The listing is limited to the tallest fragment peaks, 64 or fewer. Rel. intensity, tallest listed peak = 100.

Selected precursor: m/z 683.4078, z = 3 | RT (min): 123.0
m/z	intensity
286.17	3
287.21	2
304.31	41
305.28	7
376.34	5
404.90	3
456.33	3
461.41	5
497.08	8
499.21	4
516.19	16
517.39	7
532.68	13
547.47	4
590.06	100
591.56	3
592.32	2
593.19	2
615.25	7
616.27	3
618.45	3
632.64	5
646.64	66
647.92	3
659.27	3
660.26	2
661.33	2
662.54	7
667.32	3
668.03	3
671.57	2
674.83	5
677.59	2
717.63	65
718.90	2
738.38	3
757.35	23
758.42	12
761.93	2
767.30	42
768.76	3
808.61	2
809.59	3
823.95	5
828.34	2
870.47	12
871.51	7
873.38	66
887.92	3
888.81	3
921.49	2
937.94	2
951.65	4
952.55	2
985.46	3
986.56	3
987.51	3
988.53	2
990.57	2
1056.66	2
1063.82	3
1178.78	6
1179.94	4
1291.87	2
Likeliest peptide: [TMT6plex]-VRPLLLAADIAAVPDER, probability 99%
Calculated monoisotopic mass: 2047.1993 Da; Protein: Calponin-homology (CH) domain-containing protein (PAPYR_6166, A0ABQ8UG26); Location: 442-458; Precursor neutral mass: 2047.202 Da; Order taken from the database: V1-L5, P14-D15, E16-R17
What each peak is:
* 286.17 = y(2)-H2O
* 304.31 = y(2)
* 404.90 = b(5) 2+
* 461.41 = b(6) 2+
* 497.08 = b(7) 2+
* 499.21 = y(4)-NH3
* 516.19 = y(4)
* 517.39 = y(4) iso1
* 532.68 = b(8) 2+
* 590.06 = b(9) 2+
* 615.25 = y(5)
* 616.27 = y(5) iso1
* 646.64 = b(10) 2+
* 717.63 = b(12) 2+
* 757.35 = y(7)
* 758.42 = y(7) iso1
* 767.30 = b(13) 2+
* 808.61 = b(5)
* 870.47 = y(8)
* 871.51 = y(8) iso1
* 873.38 = b(15) 2+
* 985.46 = y(9)
* 1056.66 = y(10)
* 1063.82 = b(8)
* 1178.78 = b(9)
* 1179.94 = b(9) iso1
* 1291.87 = b(10)

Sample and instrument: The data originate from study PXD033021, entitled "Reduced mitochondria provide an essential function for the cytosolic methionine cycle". This one is from Paratrimastix pyriformis. Sample conditions: material: cells; tmt channels: differential centrifugation subcellular fractions (LOPIT). Digestion of the proteins employed trypsin. Fragmentation was carried out by CID, with Orbitrap Fusion as the instrument. Fragment tolerance: 0.5 m/z.